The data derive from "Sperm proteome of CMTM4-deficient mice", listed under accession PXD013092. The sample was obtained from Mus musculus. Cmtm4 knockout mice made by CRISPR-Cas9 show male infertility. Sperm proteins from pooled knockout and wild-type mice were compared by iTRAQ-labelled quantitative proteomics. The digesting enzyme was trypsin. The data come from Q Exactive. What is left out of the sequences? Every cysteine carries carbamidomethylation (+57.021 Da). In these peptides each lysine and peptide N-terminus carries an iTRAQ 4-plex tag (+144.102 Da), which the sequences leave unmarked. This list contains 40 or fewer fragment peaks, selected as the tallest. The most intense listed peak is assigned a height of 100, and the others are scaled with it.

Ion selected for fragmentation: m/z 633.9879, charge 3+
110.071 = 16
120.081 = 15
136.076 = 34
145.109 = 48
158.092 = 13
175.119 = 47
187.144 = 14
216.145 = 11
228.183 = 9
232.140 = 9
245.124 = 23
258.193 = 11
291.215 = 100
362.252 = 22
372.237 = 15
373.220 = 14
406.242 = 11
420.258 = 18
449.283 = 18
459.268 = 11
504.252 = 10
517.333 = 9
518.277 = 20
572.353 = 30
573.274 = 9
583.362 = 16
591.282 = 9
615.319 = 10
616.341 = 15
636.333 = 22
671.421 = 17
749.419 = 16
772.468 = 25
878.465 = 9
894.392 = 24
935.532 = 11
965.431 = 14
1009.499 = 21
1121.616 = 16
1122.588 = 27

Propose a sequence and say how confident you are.
SSGAGSTSDAYTVIQVGR, probability 99%

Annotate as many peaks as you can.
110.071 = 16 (?)
120.081 = 15 (?)
136.076 = 34 (immonium Y)
145.109 = 48 (cleaved tag)
158.092 = 13 (y1-NH3)
175.119 = 47 (y1)
187.144 = 14 (?)
216.145 = 11 (?)
228.183 = 9 (?)
232.140 = 9 (b1)
245.124 = 23 (?)
258.193 = 11 (?)
291.215 = 100 (?)
362.252 = 22 (?)
372.237 = 15 (?)
373.220 = 14 (?)
406.242 = 11 (?)
420.258 = 18 (?)
449.283 = 18 (?)
459.268 = 11 (y4)
504.252 = 10 (b5)
517.333 = 9 (?)
518.277 = 20 (?)
572.353 = 30 (y5)
573.274 = 9 (b6-H2O)
583.362 = 16 (?)
591.282 = 9 (b6)
615.319 = 10 (?)
616.341 = 15 (?)
636.333 = 22 (?)
671.421 = 17 (y6)
749.419 = 16 (?)
772.468 = 25 (y7)
878.465 = 9 (?)
894.392 = 24 (b9)
935.532 = 11 (y8)
965.431 = 14 (b10)
1009.499 = 21 (?)
1121.616 = 16 (?)
1122.588 = 27 (?)

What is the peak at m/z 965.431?
m/z: 965.431 | Ion: b10 | Description: the first 10 residues (SSGAGSTSDA), charge 1+

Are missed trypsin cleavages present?
Count: 0.